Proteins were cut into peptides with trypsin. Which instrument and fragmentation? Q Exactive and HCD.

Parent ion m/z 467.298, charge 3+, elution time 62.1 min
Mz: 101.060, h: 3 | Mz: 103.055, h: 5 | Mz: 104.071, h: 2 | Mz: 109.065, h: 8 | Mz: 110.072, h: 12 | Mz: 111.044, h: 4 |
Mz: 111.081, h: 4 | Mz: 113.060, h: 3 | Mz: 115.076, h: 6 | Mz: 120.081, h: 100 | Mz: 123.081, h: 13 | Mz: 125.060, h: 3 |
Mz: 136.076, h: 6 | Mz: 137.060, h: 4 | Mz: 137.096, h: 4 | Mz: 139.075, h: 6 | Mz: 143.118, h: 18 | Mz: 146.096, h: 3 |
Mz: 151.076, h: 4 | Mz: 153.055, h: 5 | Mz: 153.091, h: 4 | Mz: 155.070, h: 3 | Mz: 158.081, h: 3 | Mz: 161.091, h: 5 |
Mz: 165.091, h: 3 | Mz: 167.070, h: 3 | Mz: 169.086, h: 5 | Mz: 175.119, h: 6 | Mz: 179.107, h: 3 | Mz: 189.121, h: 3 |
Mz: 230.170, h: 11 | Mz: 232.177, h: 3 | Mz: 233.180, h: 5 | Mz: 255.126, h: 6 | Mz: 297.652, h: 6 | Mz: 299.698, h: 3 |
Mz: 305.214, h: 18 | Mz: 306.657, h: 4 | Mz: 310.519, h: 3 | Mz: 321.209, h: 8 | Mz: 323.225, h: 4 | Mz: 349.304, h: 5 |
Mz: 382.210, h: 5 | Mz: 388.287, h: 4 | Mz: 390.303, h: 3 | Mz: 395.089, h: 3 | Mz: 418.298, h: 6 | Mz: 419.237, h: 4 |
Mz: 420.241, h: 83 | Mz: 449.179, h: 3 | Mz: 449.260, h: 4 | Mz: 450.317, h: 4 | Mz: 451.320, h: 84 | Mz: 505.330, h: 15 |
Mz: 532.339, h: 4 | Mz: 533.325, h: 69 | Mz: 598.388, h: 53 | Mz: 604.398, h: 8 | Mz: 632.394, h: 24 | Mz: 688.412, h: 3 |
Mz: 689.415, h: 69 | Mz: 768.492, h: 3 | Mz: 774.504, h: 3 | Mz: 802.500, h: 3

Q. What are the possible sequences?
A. (+304.21)-DLVGIFK(+304.21)
How sure: 0.95

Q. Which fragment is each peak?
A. 451.320 y1; 598.388 y2; 299.698 y2^2; 768.492 y4; 420.241 b1; 533.325 b2; 632.394 b3; 689.415 b4; 802.500 b5; 505.330 a2; 604.398 a3; 774.504 a5; 120.081 Imm-F; 305.214 tag ion